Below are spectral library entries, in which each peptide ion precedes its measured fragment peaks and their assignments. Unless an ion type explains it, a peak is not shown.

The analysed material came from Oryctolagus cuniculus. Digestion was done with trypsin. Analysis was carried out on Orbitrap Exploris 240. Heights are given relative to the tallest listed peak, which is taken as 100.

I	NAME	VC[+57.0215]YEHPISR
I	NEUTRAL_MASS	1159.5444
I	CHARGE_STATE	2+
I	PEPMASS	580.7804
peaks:
110.071;68% (imm(H))
133.043;21% (imm(C(cam)))
136.076;34% (imm(Y))
175.119;81% (y1)
260.107;32% (b2)
262.151;18% (y2)
472.288;100% (y4)
531.247;18% (y8^2)
609.347;63% (y5)
738.390;35% (y6)
901.454;65% (y7)
1061.487;19% (y8)
Certainty: 99%